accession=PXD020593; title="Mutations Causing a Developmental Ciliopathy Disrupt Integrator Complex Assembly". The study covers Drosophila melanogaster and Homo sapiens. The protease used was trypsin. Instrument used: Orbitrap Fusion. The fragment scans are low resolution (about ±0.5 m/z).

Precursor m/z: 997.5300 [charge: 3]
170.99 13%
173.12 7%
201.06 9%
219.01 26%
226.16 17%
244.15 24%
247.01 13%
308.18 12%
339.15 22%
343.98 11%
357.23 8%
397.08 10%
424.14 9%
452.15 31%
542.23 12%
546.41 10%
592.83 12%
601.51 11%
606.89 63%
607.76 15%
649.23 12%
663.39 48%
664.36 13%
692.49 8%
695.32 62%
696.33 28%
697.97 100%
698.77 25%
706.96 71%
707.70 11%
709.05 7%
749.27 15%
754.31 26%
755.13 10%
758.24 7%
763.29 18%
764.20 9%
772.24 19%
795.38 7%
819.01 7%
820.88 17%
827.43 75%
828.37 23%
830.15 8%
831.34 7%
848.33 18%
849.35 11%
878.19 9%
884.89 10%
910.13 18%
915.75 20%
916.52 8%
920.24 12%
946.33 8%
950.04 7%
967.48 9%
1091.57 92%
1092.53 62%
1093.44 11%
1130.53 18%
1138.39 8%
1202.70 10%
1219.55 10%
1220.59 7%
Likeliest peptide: DMPPLFNFTEHELSIQPSLVPQLLPK
Confidence: 90%
PTMs: none
Chemical formula: C139H216N32O39S
Precursor mass error: +2.0 ppm
Backbone bonds with an ion: 7 of 25
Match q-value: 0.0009
Residues whose order the peaks leave open: D1-M2, P4-S14, I15-Q16, P17-V20, P21-L23, P25-K26
Identified fragments:
a2+: 219.01
y2-H2O+: 226.16
y2+: 244.15
b2+: 247.01
y3-H2O+: 339.15
b3+: 343.98
y3+: 357.23
y4-H2O+: 452.15
y10++: 546.41
y6+: 695.32
y6+ M+1: 696.33
b14-H2O++: 820.88
b14++: 830.15
y24+++: 915.75
y10+: 1091.57
y10+ M+1: 1092.53
y11-NH3+: 1202.70
y11+ or y21++: 1219.55